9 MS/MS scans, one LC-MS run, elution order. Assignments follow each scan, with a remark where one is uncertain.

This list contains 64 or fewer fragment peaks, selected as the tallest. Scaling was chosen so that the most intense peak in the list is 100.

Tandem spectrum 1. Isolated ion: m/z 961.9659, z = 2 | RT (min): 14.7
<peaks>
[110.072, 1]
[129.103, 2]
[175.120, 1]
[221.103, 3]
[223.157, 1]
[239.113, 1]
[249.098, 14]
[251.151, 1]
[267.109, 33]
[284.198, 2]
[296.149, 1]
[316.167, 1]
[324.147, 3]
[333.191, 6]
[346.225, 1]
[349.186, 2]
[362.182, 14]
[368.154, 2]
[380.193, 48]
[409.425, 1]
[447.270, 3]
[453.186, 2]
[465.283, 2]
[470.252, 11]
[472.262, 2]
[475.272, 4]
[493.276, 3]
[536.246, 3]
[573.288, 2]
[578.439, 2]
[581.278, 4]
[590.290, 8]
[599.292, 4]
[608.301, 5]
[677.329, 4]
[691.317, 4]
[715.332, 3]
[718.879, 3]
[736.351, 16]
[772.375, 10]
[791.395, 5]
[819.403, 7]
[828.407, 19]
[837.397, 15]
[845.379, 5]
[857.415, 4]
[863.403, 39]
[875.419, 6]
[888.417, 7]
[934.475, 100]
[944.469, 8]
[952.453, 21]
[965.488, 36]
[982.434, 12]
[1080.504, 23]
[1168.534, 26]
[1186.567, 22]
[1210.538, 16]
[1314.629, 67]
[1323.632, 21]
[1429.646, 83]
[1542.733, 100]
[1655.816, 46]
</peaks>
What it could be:
  EHLIDSFDKTHEHWK with an M+1 precursor	0.99
Modifications: none | Neutral mass: 1921.917 Da (M+1 peak)
Assigned peaks:
<peaks>
[110.072, 1] = Imm-H
[129.103, 2] = y(1)-H2O
[175.120, 1] = ?
[221.103, 3] = ?
[223.157, 1] = int. HL-CO
[239.113, 1] = a(2)
[249.098, 14] = b(2)-H2O
[251.151, 1] = int. HL
[267.109, 33] = b(2)
[284.198, 2] = ?
[296.149, 1] = int. HW-CO
[316.167, 1] = y(2)-NH3
[324.147, 3] = int. HW
[333.191, 6] = y(2)
[346.225, 1] = ?
[349.186, 2] = ?
[362.182, 14] = b(3)-H2O
[368.154, 2] = int. THE
[380.193, 48] = b(3)
[409.425, 1] = ?
[447.270, 3] = ?
[453.186, 2] = int. EHW
[465.283, 2] = a(4)
[470.252, 11] = y(3)
[472.262, 2] = ?
[475.272, 4] = b(4)-H2O
[493.276, 3] = b(4)
[536.246, 3] = ?
[573.288, 2] = ?
[578.439, 2] = ?
[581.278, 4] = y(4)-H2O
[590.290, 8] = b(5)-H2O
[599.292, 4] = y(4)
[608.301, 5] = b(5)
[677.329, 4] = b(6)-H2O
[691.317, 4] = ?
[715.332, 3] = y(11)++
[718.879, 3] = ?
[736.351, 16] = y(5)
[772.375, 10] = ?
[791.395, 5] = ?
[819.403, 7] = ?
[828.407, 19] = y(13)++
[837.397, 15] = y(6)
[845.379, 5] = ?
[857.415, 4] = ?
[863.403, 39] = ?
[875.419, 6] = ?
[888.417, 7] = b(14)++
[934.475, 100] = ?
[944.469, 8] = ?
[952.453, 21] = precursor-H2O++
[965.488, 36] = y(7)
[982.434, 12] = ?
[1080.504, 23] = y(8)
[1168.534, 26] = ?
[1186.567, 22] = b(10)
[1210.538, 16] = ?
[1314.629, 67] = y(10)
[1323.632, 21] = b(11)
[1429.646, 83] = y(11)
[1542.733, 100] = y(12)
[1655.816, 46] = y(13)
</peaks>

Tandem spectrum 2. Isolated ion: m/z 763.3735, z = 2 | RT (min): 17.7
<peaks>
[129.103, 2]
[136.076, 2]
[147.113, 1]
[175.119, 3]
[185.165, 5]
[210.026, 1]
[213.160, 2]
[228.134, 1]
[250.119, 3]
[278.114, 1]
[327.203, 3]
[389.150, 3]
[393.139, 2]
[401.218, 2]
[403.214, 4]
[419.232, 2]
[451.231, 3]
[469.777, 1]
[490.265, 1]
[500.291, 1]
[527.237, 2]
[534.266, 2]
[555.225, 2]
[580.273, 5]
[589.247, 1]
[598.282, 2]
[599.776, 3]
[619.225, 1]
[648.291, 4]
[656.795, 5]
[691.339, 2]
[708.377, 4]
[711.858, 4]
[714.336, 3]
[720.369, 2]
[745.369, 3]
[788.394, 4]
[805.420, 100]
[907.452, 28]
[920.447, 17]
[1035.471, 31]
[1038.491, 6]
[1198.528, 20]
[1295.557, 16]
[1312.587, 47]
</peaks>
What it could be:
  VINYDDPKEFER with an M+1 precursor	0.99
Modifications: none | Neutral mass: 1524.732 Da (M+1 peak)
Assigned peaks:
<peaks>
[129.103, 2] = ?
[136.076, 2] = Imm-Y
[147.113, 1] = ?
[175.119, 3] = y(1)
[185.165, 5] = a(2)
[210.026, 1] = ?
[213.160, 2] = b(2)
[228.134, 1] = int. IN
[250.119, 3] = int. NY-CO
[278.114, 1] = int. NY
[327.203, 3] = b(3)
[389.150, 3] = ?
[393.139, 2] = int. NYD
[401.218, 2] = ?
[403.214, 4] = y(6)++
[419.232, 2] = ?
[451.231, 3] = y(3)
[469.777, 1] = ?
[490.265, 1] = b(4)
[500.291, 1] = ?
[527.237, 2] = ?
[534.266, 2] = ?
[555.225, 2] = ?
[580.273, 5] = y(4)
[589.247, 1] = ?
[598.282, 2] = ?
[599.776, 3] = y(9)++
[619.225, 1] = ?
[648.291, 4] = y(10)-NH3++
[656.795, 5] = y(10)++
[691.339, 2] = y(5)-NH3
[708.377, 4] = y(5)
[711.858, 4] = ?
[714.336, 3] = ?
[720.369, 2] = ?
[745.369, 3] = ?
[788.394, 4] = y(6)-NH3
[805.420, 100] = y(6)
[907.452, 28] = ?
[920.447, 17] = y(7)
[1035.471, 31] = y(8)
[1038.491, 6] = ?
[1198.528, 20] = y(9)
[1295.557, 16] = y(10)-NH3
[1312.587, 47] = y(10)
</peaks>

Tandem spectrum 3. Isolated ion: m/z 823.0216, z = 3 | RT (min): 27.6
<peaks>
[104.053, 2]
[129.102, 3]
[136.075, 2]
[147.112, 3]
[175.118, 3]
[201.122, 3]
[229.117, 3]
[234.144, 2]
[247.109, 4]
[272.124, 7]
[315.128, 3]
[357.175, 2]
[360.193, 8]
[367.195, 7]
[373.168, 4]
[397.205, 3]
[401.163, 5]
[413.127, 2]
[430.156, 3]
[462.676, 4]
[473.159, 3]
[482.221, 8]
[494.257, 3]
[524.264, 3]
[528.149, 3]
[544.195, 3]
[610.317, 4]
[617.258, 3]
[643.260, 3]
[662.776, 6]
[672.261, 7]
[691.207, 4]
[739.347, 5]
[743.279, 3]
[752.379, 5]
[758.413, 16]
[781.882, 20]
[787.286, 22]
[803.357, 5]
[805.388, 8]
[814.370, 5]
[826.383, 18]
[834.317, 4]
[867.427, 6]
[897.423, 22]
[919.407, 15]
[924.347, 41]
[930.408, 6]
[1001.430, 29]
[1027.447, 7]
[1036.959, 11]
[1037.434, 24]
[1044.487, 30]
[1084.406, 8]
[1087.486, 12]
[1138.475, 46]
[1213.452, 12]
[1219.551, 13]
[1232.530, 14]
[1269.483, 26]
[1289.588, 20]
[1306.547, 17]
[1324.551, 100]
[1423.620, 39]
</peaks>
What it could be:
  GDVEVNDNEAVWTIHDC[+57.0215]DYSK with an M+1 precursor	0.85
  GDVEVNDN[+0.9840]EAVWTIHDC[+57.0215]DYSK	0.05
  GDVEVN[+0.9840]DNEAVWTIHDC[+57.0215]DYSK	0.05
Modifications: carbamidomethylation on C17 | Neutral mass: 2466.043 Da (M+1 peak)
Assigned peaks, taking the likeliest candidate:
<peaks>
[104.053, 2] = ?
[129.102, 3] = y(1)-H2O
[136.075, 2] = Imm-Y
[147.112, 3] = y(1)
[175.118, 3] = ?
[201.122, 3] = int. VE-CO
[229.117, 3] = int. VE
[234.144, 2] = y(2)
[247.109, 4] = ?
[272.124, 7] = b(3)
[315.128, 3] = int. NEA
[357.175, 2] = ?
[360.193, 8] = ?
[367.195, 7] = ?
[373.168, 4] = a(4)
[397.205, 3] = y(3)
[401.163, 5] = b(4)
[413.127, 2] = ?
[430.156, 3] = int. DNEA
[462.676, 4] = y(7)++
[473.159, 3] = int. NDNE
[482.221, 8] = b(5)-H2O
[494.257, 3] = ?
[524.264, 3] = ?
[528.149, 3] = int. HDC[+57.0215]D
[544.195, 3] = ?
[610.317, 4] = ?
[617.258, 3] = ?
[643.260, 3] = ?
[662.776, 6] = y(10)++
[672.261, 7] = y(5)
[691.207, 4] = ?
[739.347, 5] = ?
[743.279, 3] = ?
[752.379, 5] = ?
[758.413, 16] = ?
[781.882, 20] = ?
[787.286, 22] = y(6)
[803.357, 5] = ?
[805.388, 8] = ?
[814.370, 5] = ?
[826.383, 18] = ?
[834.317, 4] = ?
[867.427, 6] = ?
[897.423, 22] = ?
[919.407, 15] = ?
[924.347, 41] = y(7)
[930.408, 6] = ?
[1001.430, 29] = ?
[1027.447, 7] = ?
[1036.959, 11] = ?
[1037.434, 24] = y(8)
[1044.487, 30] = ?
[1084.406, 8] = ?
[1087.486, 12] = ?
[1138.475, 46] = y(9)
[1213.452, 12] = ?
[1219.551, 13] = ?
[1232.530, 14] = ?
[1269.483, 26] = ?
[1289.588, 20] = ?
[1306.547, 17] = y(10)-H2O
[1324.551, 100] = y(10)
[1423.620, 39] = y(11)
</peaks>

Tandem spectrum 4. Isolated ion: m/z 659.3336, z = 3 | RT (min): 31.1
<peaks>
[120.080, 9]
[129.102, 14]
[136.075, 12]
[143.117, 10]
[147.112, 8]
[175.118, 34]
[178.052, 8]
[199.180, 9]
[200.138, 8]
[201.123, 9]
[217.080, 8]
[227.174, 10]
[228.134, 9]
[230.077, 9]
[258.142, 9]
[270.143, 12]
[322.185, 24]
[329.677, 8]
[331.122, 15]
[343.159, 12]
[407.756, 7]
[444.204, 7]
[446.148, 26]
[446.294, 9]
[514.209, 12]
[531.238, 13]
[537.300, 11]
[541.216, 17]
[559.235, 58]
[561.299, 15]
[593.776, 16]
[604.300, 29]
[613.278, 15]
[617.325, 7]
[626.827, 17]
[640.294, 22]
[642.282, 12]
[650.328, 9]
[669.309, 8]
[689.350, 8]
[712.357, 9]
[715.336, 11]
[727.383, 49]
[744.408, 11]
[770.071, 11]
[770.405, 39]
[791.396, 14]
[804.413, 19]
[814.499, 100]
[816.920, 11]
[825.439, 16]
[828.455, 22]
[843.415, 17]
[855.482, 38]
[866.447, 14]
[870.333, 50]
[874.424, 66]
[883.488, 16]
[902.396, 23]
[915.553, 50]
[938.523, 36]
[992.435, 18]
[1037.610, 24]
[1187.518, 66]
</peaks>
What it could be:
  QVDFGRTDLDGLPGTVER with an M+1 precursor	0.80
  none of these	0.20
Neutral mass: 1974.979 Da (M+1 peak)
Assigned peaks:
<peaks>
[120.080, 9] = Imm-F
[129.102, 14] = ?
[136.075, 12] = ?
[143.117, 10] = ?
[147.112, 8] = ?
[175.118, 34] = y(1)
[178.052, 8] = ?
[199.180, 9] = ?
[200.138, 8] = a(2)
[201.123, 9] = ?
[217.080, 8] = ?
[227.174, 10] = ?
[228.134, 9] = b(2)
[230.077, 9] = ?
[258.142, 9] = int. GTV
[270.143, 12] = ?
[322.185, 24] = ?
[329.677, 8] = y(6)++
[331.122, 15] = ?
[343.159, 12] = b(3)
[407.756, 7] = ?
[444.204, 7] = ?
[446.148, 26] = ?
[446.294, 9] = ?
[514.209, 12] = ?
[531.238, 13] = ?
[537.300, 11] = ?
[541.216, 17] = ?
[559.235, 58] = ?
[561.299, 15] = y(5)
[593.776, 16] = b(11)-H2O++
[604.300, 29] = ?
[613.278, 15] = ?
[617.325, 7] = ?
[626.827, 17] = ?
[640.294, 22] = ?
[642.282, 12] = ?
[650.328, 9] = b(12)-H2O++
[669.309, 8] = ?
[689.350, 8] = ?
[712.357, 9] = ?
[715.336, 11] = ?
[727.383, 49] = ?
[744.408, 11] = ?
[770.071, 11] = ?
[770.405, 39] = ?
[791.396, 14] = ?
[804.413, 19] = b(7)
[814.499, 100] = ?
[816.920, 11] = y(15)++
[825.439, 16] = ?
[828.455, 22] = y(8)
[843.415, 17] = ?
[855.482, 38] = ?
[866.447, 14] = ?
[870.333, 50] = ?
[874.424, 66] = y(16)++
[883.488, 16] = ?
[902.396, 23] = b(8)-NH3
[915.553, 50] = ?
[938.523, 36] = ?
[992.435, 18] = ?
[1037.610, 24] = ?
[1187.518, 66] = b(11)-NH3
</peaks>

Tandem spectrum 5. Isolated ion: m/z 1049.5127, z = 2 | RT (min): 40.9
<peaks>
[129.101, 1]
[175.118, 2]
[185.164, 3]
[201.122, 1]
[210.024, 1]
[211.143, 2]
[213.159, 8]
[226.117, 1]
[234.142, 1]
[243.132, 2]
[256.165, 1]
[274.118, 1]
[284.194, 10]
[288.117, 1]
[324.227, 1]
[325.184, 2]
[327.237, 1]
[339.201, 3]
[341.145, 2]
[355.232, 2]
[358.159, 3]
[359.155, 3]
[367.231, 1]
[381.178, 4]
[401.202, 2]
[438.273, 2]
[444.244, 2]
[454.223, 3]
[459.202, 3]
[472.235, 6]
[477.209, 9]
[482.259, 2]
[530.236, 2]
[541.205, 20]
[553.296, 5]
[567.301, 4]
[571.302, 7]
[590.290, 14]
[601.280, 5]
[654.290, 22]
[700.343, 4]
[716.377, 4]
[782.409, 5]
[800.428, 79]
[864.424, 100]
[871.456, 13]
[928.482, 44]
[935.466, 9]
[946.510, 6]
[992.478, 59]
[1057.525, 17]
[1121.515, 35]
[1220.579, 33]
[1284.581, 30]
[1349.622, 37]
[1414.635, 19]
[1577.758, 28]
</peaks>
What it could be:
  VLAATDLEYEGAPLLC[+57.0215]M[+15.9949]SK with an M+1 precursor	0.99
Modifications: carbamidomethylation on C16 and oxidation on M17 | Neutral mass: 2097.011 Da (M+1 peak)
Assigned peaks:
<peaks>
[129.101, 1] = y(1)-H2O
[175.118, 2] = ?
[185.164, 3] = a(2)
[201.122, 1] = ?
[210.024, 1] = ?
[211.143, 2] = int. PL
[213.159, 8] = b(2)
[226.117, 1] = int. GAP
[234.142, 1] = y(2)
[243.132, 2] = int. LE
[256.165, 1] = int. LAA
[274.118, 1] = int. LC[+57.0215]
[284.194, 10] = b(3)
[288.117, 1] = int. ATD
[324.227, 1] = int. PLL
[325.184, 2] = ?
[327.237, 1] = a(4)
[339.201, 3] = int. GAPL
[341.145, 2] = ?
[355.232, 2] = b(4)
[358.159, 3] = int. DLE
[359.155, 3] = int. AATD
[367.231, 1] = ?
[381.178, 4] = y(3)
[401.202, 2] = int. ATDL
[438.273, 2] = b(5)-H2O
[444.244, 2] = ?
[454.223, 3] = ?
[459.202, 3] = int. TDLE
[472.235, 6] = ?
[477.209, 9] = y(4)-CH4SO
[482.259, 2] = ?
[530.236, 2] = ?
[541.205, 20] = y(4)
[553.296, 5] = b(6)-H2O
[567.301, 4] = ?
[571.302, 7] = b(6)
[590.290, 14] = y(5)-CH4SO
[601.280, 5] = ?
[654.290, 22] = y(5)
[700.343, 4] = ?
[716.377, 4] = ?
[782.409, 5] = ?
[800.428, 79] = y(7)-CH4SO
[864.424, 100] = y(7)
[871.456, 13] = y(8)-CH4SO
[928.482, 44] = y(9)-CH4SO
[935.466, 9] = y(8)
[946.510, 6] = ?
[992.478, 59] = y(9)
[1057.525, 17] = y(10)-CH4SO
[1121.515, 35] = y(10)
[1220.579, 33] = y(11)-CH4SO
[1284.581, 30] = y(11)
[1349.622, 37] = y(12)-CH4SO
[1414.635, 19] = ?
[1577.758, 28] = ?
</peaks>

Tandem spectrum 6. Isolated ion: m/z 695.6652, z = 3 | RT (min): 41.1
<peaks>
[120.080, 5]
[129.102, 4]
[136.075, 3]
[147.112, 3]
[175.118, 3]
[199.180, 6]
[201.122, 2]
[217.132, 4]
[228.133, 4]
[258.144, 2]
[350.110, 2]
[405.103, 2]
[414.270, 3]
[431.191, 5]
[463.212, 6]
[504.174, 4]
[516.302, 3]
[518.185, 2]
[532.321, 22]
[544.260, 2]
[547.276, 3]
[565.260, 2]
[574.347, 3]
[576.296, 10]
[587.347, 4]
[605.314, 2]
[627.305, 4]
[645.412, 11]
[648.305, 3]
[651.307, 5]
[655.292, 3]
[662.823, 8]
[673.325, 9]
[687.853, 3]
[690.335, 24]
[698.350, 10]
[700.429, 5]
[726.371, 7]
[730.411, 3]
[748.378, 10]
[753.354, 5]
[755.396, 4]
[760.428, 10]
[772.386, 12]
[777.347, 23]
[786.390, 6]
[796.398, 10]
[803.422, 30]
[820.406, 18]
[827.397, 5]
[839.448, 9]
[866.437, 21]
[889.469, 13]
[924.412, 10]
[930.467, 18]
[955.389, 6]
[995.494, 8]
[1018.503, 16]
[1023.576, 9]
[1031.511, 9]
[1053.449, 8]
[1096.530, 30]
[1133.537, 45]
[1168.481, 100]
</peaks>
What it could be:
  VNDRYEFEDILNLNSDK with an M+1 precursor	0.99
Modifications: none | Neutral mass: 2083.974 Da (M+1 peak)
Assigned peaks:
<peaks>
[120.080, 5] = Imm-F
[129.102, 4] = y(1)-H2O
[136.075, 3] = Imm-Y
[147.112, 3] = y(1)
[175.118, 3] = ?
[199.180, 6] = ?
[201.122, 2] = ?
[217.132, 4] = ?
[228.133, 4] = ?
[258.144, 2] = ?
[350.110, 2] = ?
[405.103, 2] = ?
[414.270, 3] = ?
[431.191, 5] = ?
[463.212, 6] = y(4)
[504.174, 4] = ?
[516.302, 3] = ?
[518.185, 2] = ?
[532.321, 22] = ?
[544.260, 2] = ?
[547.276, 3] = ?
[565.260, 2] = ?
[574.347, 3] = ?
[576.296, 10] = y(5)
[587.347, 4] = ?
[605.314, 2] = ?
[627.305, 4] = ?
[645.412, 11] = ?
[648.305, 3] = b(5)
[651.307, 5] = ?
[655.292, 3] = ?
[662.823, 8] = ?
[673.325, 9] = ?
[687.853, 3] = ?
[690.335, 24] = y(6)
[698.350, 10] = ?
[700.429, 5] = ?
[726.371, 7] = ?
[730.411, 3] = ?
[748.378, 10] = ?
[753.354, 5] = ?
[755.396, 4] = ?
[760.428, 10] = ?
[772.386, 12] = ?
[777.347, 23] = b(6)
[786.390, 6] = y(7)-NH3
[796.398, 10] = ?
[803.422, 30] = y(7)
[820.406, 18] = ?
[827.397, 5] = ?
[839.448, 9] = ?
[866.437, 21] = ?
[889.469, 13] = ?
[924.412, 10] = b(7)
[930.467, 18] = ?
[955.389, 6] = ?
[995.494, 8] = ?
[1018.503, 16] = ?
[1023.576, 9] = ?
[1031.511, 9] = ?
[1053.449, 8] = b(8)
[1096.530, 30] = ?
[1133.537, 45] = ?
[1168.481, 100] = b(9)
</peaks>

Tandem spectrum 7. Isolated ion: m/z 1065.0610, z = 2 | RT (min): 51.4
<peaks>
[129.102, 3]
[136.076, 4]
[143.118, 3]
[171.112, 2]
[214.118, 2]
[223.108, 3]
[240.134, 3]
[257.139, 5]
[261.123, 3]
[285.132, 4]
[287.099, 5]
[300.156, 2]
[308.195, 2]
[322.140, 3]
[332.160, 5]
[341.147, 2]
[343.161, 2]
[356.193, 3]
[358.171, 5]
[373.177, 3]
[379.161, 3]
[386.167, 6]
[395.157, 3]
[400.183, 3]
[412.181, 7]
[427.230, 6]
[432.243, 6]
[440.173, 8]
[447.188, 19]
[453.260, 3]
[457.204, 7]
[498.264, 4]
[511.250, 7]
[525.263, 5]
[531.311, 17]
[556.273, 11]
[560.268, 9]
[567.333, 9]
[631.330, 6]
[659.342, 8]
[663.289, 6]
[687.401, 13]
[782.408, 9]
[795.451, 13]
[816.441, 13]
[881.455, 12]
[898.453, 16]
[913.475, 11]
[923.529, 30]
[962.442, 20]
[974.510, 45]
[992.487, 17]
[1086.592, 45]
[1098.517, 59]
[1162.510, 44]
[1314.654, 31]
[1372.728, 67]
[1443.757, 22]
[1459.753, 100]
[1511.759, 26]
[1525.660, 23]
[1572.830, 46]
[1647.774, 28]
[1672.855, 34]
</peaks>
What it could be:
  GDNVAVISGDLISAEGVVEGVK with an M+1 precursor	0.99
Modifications: none | Neutral mass: 2128.107 Da (M+1 peak)
Assigned peaks:
<peaks>
[129.102, 3] = y(1)-H2O
[136.076, 4] = ?
[143.118, 3] = ?
[171.112, 2] = ?
[214.118, 2] = ?
[223.108, 3] = ?
[240.134, 3] = ?
[257.139, 5] = ?
[261.123, 3] = ?
[285.132, 4] = ?
[287.099, 5] = b(3)
[300.156, 2] = ?
[308.195, 2] = ?
[322.140, 3] = ?
[332.160, 5] = ?
[341.147, 2] = ?
[343.161, 2] = ?
[356.193, 3] = ?
[358.171, 5] = a(4)
[373.177, 3] = ?
[379.161, 3] = ?
[386.167, 6] = b(4)
[395.157, 3] = ?
[400.183, 3] = int. DNVA
[412.181, 7] = ?
[427.230, 6] = ?
[432.243, 6] = y(4)
[440.173, 8] = b(5)-NH3
[447.188, 19] = ?
[453.260, 3] = ?
[457.204, 7] = b(5)
[498.264, 4] = ?
[511.250, 7] = ?
[525.263, 5] = ?
[531.311, 17] = y(5)
[556.273, 11] = b(6)
[560.268, 9] = ?
[567.333, 9] = ?
[631.330, 6] = ?
[659.342, 8] = ?
[663.289, 6] = ?
[687.401, 13] = y(7)
[782.408, 9] = ?
[795.451, 13] = ?
[816.441, 13] = y(8)
[881.455, 12] = ?
[898.453, 16] = ?
[913.475, 11] = ?
[923.529, 30] = ?
[962.442, 20] = ?
[974.510, 45] = y(10)
[992.487, 17] = ?
[1086.592, 45] = ?
[1098.517, 59] = ?
[1162.510, 44] = ?
[1314.654, 31] = ?
[1372.728, 67] = y(14)
[1443.757, 22] = ?
[1459.753, 100] = y(15)
[1511.759, 26] = ?
[1525.660, 23] = ?
[1572.830, 46] = y(16)
[1647.774, 28] = ?
[1672.855, 34] = ?
</peaks>

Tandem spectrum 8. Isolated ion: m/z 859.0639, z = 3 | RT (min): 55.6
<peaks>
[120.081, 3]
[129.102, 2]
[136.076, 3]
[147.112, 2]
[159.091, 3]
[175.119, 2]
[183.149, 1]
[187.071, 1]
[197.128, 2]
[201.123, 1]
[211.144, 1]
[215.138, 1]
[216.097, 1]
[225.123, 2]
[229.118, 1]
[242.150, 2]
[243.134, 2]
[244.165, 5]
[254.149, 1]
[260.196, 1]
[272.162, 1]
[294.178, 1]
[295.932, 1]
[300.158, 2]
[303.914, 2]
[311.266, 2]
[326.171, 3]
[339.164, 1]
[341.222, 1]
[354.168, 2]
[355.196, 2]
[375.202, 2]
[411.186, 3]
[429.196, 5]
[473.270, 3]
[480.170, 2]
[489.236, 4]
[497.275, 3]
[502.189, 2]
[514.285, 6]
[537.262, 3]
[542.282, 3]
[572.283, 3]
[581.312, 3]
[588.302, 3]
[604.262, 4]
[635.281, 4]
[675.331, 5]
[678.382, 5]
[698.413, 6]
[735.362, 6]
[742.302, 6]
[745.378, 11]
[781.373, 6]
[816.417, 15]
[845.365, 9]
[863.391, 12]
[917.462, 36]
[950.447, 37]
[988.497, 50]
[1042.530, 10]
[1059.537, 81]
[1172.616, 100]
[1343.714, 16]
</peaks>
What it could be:
  DPIYDTASWLANNYSQFDTQPK with an M+1 precursor	0.75
  DPIYDTASWLAN[+0.9840]NYSQFDTQPK	0.05
  DPIYDTASWLANN[+0.9840]YSQFDTQPK	0.05
Neutral mass: 2574.170 Da (M+1 peak)
Assigned peaks, taking the likeliest candidate:
<peaks>
[120.081, 3] = Imm-F
[129.102, 2] = y(1)-H2O
[136.076, 3] = Imm-Y
[147.112, 2] = y(1)
[159.091, 3] = Imm-W
[175.119, 2] = ?
[183.149, 1] = ?
[187.071, 1] = ?
[197.128, 2] = ?
[201.123, 1] = ?
[211.144, 1] = ?
[215.138, 1] = ?
[216.097, 1] = ?
[225.123, 2] = ?
[229.118, 1] = ?
[242.150, 2] = ?
[243.134, 2] = ?
[244.165, 5] = y(2)
[254.149, 1] = ?
[260.196, 1] = ?
[272.162, 1] = ?
[294.178, 1] = ?
[295.932, 1] = ?
[300.158, 2] = ?
[303.914, 2] = ?
[311.266, 2] = ?
[326.171, 3] = b(3)
[339.164, 1] = ?
[341.222, 1] = ?
[354.168, 2] = ?
[355.196, 2] = y(3)-NH3
[375.202, 2] = ?
[411.186, 3] = ?
[429.196, 5] = ?
[473.270, 3] = y(4)
[480.170, 2] = ?
[489.236, 4] = b(4)
[497.275, 3] = ?
[502.189, 2] = ?
[514.285, 6] = ?
[537.262, 3] = ?
[542.282, 3] = ?
[572.283, 3] = ?
[581.312, 3] = ?
[588.302, 3] = y(5)
[604.262, 4] = b(5)
[635.281, 4] = ?
[675.331, 5] = ?
[678.382, 5] = ?
[698.413, 6] = ?
[735.362, 6] = y(6)
[742.302, 6] = ?
[745.378, 11] = ?
[781.373, 6] = ?
[816.417, 15] = ?
[845.365, 9] = b(8)-H2O
[863.391, 12] = b(8)
[917.462, 36] = ?
[950.447, 37] = y(8)
[988.497, 50] = ?
[1042.530, 10] = ?
[1059.537, 81] = ?
[1172.616, 100] = ?
[1343.714, 16] = ?
</peaks>

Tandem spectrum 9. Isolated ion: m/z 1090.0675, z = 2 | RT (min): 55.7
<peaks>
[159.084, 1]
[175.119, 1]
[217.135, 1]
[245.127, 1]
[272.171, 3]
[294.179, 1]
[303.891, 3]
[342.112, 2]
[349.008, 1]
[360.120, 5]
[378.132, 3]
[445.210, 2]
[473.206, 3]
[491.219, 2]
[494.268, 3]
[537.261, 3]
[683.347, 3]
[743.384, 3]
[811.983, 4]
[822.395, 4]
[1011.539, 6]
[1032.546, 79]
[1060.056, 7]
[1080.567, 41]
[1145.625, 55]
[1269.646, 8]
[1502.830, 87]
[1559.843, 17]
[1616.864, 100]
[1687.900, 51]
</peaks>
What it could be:
  ETM[+15.9949]IAGGPFILPLAQEYGVR with an M+1 precursor	0.99
Modifications: oxidation on M3 | Neutral mass: 2178.120 Da (M+1 peak)
Assigned peaks:
<peaks>
[159.084, 1] = ?
[175.119, 1] = y(1)
[217.135, 1] = ?
[245.127, 1] = int. PF
[272.171, 3] = ?
[294.179, 1] = ?
[303.891, 3] = ?
[342.112, 2] = ?
[349.008, 1] = ?
[360.120, 5] = b(3)-H2O
[378.132, 3] = b(3)
[445.210, 2] = ?
[473.206, 3] = b(4)-H2O
[491.219, 2] = b(4)
[494.268, 3] = y(4)
[537.261, 3] = ?
[683.347, 3] = ?
[743.384, 3] = ?
[811.983, 4] = ?
[822.395, 4] = y(7)
[1011.539, 6] = ?
[1032.546, 79] = y(9)
[1060.056, 7] = ?
[1080.567, 41] = precursor-H2O++
[1145.625, 55] = y(10)
[1269.646, 8] = ?
[1502.830, 87] = y(13)
[1559.843, 17] = y(14)
[1616.864, 100] = y(15)
[1687.900, 51] = y(16)
</peaks>

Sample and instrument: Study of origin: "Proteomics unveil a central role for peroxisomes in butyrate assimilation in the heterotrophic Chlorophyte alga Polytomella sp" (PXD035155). The sample analysed here came from Polytomella sp. SAG 198.80. Sample details: strain: SAG 198.80; material: cells; medium: HAP medium with acetate (1 gC/L); time: exponential growth phase. Digestion was done with trypsin. Acquisition was done on Q Exactive HF.